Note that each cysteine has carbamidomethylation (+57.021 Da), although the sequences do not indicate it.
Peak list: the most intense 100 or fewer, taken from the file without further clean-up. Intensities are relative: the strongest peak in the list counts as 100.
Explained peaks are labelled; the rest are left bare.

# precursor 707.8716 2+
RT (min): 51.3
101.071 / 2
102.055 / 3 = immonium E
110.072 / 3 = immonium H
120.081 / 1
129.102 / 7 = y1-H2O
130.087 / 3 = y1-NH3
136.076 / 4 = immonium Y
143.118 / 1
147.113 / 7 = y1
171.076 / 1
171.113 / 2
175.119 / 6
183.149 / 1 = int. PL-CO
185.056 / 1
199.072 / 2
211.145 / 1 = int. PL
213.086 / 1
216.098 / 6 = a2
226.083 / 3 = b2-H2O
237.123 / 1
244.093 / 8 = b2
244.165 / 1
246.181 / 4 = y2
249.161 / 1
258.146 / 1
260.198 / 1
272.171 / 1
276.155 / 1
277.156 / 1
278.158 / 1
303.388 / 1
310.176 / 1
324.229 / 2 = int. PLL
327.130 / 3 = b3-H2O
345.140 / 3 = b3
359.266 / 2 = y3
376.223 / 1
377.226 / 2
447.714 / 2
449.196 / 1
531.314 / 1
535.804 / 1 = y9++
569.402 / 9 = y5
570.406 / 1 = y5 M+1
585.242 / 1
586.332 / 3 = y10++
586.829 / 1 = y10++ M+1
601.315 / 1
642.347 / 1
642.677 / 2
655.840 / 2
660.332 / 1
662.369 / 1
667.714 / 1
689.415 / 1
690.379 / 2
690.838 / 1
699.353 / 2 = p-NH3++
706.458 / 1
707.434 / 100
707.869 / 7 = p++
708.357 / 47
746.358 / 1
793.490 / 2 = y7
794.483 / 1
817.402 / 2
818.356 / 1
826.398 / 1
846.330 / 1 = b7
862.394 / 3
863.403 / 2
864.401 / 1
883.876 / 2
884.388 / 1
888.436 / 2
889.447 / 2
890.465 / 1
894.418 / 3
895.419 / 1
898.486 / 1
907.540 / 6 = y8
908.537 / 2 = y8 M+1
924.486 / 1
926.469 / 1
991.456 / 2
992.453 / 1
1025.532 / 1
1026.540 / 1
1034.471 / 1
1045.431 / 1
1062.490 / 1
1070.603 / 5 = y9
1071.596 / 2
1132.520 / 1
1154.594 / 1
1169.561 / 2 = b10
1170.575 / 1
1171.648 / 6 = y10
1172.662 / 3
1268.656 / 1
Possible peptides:
- NETYNSHPLLVK (very strong)
Modifications: none; Elemental formula: C63H99N17O20; Theoretical neutral mass: 1413.7252 Da; Precursor error: +2.4 ppm; Protein's organism: Homo sapiens; Observed mass: 1413.729 Da; Order not shown by the fragments: N1-E2, S6-H7, P8-L9

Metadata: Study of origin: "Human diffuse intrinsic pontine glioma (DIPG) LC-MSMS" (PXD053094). Species sampled: Homo sapiens. Whole-cell lysates of DIPG cells immunoprecipitated with anti-Flag affinity gel, eluates run on SDS-PAGE, Coomassie-stained bands excised, in-gel digested and analysed by LC-MS/MS on a Q Exactive HF; database search against human UniProt at 1% FDR. Recorded for this sample: material: anti-Flag immunoprecipitate from whole-cell lysate; extract: Flag affinity pull-down, SDS-PAGE gel bands. Proteins were proteolysed with trypsin. Fragmentation was carried out by HCD, with Q Exactive HF as the instrument.